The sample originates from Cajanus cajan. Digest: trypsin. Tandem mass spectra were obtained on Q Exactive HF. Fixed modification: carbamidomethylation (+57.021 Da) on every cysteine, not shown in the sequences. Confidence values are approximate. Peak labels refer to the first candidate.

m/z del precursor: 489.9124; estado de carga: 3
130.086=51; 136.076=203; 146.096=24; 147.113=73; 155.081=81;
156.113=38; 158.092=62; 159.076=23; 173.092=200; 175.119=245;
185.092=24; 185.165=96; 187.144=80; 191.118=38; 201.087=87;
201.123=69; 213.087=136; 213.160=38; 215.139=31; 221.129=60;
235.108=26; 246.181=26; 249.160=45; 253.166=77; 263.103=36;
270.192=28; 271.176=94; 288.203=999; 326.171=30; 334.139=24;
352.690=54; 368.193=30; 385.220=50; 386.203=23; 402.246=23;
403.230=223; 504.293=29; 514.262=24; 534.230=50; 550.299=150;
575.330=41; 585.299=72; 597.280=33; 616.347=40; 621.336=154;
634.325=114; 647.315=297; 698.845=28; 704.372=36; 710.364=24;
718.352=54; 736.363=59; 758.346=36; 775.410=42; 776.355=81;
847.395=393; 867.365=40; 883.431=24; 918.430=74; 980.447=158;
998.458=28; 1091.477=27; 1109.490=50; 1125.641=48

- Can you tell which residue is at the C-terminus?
  It is arginine (R).

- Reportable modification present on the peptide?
  No, none.

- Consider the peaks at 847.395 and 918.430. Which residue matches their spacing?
  Here the gap is 71.035, a match for alanine (A) with its residue mass of 71.037.

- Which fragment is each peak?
  175.119 -> y1, 288.203 -> y2, 403.230 -> y3, 550.299 -> y4, 621.336 -> y5, 736.363 -> y6, 883.431 -> y7, 998.458 -> y8, 634.325 -> y10²⁺, 698.845 -> y11²⁺, 201.087 -> b2, 585.299 -> b5, 847.395 -> b7, 918.430 -> b8, 647.315 -> b11²⁺, 158.092 -> y1-NH3, 270.192 -> y2-H2O, 271.176 -> y2-NH3, 385.220 -> y3-H2O, 386.203 -> y3-NH3, 718.352 -> y6-H2O, 980.447 -> y8-H2O, 173.092 -> a2, 235.108 -> internal DF-CO, 263.103 -> internal DF, 334.139 -> internal FDA, 514.262 -> internal EIRD, 534.230 -> internal RDFD

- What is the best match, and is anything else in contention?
  - AEIRDFDAFDLR, 99%

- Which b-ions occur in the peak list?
  b2, b5, b7, b8 and b11.

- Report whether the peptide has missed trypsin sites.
  1 missed: after R4.

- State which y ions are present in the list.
  y1, y2, y3, y4, y5, y6, y7, y8, y10 and y11.